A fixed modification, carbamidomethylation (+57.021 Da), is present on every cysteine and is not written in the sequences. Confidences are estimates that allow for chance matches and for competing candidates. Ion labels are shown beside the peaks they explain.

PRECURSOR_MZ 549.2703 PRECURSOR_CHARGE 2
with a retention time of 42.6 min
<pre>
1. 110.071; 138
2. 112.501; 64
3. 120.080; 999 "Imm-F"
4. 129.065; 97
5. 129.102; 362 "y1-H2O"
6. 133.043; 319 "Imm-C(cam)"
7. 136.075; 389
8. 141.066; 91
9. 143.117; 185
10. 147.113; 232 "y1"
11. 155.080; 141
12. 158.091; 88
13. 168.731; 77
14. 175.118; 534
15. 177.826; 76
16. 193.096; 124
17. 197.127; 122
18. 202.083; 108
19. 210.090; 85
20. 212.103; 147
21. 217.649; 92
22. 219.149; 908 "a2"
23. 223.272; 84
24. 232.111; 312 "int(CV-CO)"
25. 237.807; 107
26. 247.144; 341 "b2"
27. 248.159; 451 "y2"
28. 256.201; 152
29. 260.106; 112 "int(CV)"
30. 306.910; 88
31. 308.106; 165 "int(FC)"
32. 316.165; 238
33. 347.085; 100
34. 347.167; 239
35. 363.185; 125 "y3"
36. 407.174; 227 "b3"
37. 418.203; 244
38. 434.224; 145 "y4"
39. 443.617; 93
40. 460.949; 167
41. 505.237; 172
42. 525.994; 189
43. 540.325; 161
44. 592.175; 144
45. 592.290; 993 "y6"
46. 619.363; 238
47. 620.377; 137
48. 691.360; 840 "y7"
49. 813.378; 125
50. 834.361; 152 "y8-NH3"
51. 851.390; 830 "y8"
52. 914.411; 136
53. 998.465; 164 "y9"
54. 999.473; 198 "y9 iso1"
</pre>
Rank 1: VFCVGTADTK
Match probability: 0.99
Error: +3.4 ppm
Matched intensity: 59%
Bond coverage: 8 of 9
From protein: AT5G66420 protein (At5g66420, Q9FJZ7)
Position in protein: 8-17
Measured neutral mass: 1096.526 Da
Order not shown by the fragments: G5-T6

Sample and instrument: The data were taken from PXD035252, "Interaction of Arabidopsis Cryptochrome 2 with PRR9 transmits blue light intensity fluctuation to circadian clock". The biological material was derived from Arabidopsis thaliana. Protease used: trypsin. Instrument: Orbitrap Fusion Lumos, HCD.